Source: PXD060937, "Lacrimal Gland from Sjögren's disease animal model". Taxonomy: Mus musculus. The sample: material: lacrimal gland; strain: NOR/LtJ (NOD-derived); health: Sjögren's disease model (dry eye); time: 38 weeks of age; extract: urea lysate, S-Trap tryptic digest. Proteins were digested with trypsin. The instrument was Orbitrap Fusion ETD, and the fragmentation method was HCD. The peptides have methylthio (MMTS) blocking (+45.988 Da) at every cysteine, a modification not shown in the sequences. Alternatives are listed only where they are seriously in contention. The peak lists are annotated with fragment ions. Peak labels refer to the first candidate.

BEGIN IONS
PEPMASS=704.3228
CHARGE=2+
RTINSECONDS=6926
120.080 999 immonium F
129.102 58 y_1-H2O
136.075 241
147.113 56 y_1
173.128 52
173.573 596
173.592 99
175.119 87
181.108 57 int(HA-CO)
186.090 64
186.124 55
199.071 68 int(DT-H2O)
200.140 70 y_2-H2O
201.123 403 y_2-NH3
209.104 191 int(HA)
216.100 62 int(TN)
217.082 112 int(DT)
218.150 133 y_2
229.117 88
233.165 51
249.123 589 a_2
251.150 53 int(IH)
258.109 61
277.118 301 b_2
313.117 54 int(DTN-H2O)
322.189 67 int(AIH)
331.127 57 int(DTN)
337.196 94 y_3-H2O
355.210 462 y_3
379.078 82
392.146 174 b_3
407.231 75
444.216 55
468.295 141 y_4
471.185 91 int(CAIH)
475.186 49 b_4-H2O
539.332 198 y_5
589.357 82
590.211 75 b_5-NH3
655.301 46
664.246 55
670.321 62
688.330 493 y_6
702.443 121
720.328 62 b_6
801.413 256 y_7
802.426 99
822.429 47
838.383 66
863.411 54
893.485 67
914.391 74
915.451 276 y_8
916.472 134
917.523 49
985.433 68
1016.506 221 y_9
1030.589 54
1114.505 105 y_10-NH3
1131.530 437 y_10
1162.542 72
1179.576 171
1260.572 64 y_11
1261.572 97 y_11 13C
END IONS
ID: FEDTNLCAIHAK, confident, 99%
Precursor error: -0.9 ppm; Intensity explained: 69%; Bond coverage: 11 of 11; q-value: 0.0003; Neutral mass: 1406.631 Da